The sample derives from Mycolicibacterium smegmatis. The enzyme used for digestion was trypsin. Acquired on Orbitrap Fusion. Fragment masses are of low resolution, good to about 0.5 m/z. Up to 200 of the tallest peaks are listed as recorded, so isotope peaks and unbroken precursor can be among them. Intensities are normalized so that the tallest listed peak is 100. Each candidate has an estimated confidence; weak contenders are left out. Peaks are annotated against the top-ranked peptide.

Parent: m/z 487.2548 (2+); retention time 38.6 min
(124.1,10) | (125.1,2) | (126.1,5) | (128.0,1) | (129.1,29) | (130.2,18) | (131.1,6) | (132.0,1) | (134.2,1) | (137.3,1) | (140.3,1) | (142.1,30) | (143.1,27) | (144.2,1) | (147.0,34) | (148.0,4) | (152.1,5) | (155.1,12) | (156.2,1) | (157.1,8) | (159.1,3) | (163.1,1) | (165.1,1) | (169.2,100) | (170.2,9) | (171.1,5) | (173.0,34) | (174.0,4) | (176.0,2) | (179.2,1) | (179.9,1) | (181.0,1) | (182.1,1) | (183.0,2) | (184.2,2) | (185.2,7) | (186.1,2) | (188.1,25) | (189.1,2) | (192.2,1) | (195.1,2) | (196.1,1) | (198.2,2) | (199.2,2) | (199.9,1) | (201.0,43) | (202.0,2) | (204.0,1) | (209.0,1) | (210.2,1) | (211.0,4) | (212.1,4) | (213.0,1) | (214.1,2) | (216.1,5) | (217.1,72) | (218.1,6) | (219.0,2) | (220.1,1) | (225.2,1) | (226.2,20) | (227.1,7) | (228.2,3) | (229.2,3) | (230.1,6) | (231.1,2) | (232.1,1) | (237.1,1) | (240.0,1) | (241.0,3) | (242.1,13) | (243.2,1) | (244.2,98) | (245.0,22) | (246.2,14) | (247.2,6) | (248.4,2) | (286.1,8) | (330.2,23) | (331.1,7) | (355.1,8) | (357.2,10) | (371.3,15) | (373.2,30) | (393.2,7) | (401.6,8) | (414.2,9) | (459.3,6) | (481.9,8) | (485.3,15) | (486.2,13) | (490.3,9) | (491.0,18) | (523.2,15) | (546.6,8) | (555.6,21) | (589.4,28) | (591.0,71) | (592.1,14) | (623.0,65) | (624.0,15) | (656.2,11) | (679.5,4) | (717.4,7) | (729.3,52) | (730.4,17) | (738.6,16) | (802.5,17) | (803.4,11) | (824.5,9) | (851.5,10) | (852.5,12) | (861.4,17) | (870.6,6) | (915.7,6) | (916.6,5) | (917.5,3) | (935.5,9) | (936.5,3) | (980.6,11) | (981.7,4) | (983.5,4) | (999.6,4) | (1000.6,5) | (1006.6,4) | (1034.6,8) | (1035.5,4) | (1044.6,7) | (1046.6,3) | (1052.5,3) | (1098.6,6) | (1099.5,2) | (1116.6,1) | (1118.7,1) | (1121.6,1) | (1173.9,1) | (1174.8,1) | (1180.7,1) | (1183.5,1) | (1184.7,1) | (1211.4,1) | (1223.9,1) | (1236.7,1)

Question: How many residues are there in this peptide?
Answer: A total of 9 residues.

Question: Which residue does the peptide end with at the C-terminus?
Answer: Lysine, i.e. K.

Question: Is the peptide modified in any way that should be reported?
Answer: No modification to report.

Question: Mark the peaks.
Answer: y1 +K 147.0 | y2 +P 244.2 | y3 +L 357.2 | y4 +G 414.2 | y7 +DEA 729.3 | b2 +LM 245.0 | y1-18 129.1 | y2-18 226.2 | a2 217.1

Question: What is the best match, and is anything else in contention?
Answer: LMDEAGLPK
Assignment confidence: almost certain, 99%

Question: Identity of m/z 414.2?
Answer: At m/z 414.2: y4, corresponding to the last 4 residues (GLPK), charge 1+.

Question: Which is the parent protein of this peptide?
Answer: Succinate semialdehyde dehydrogenase (MSMEI_5386, I7G7Z8), residues 194 to 202.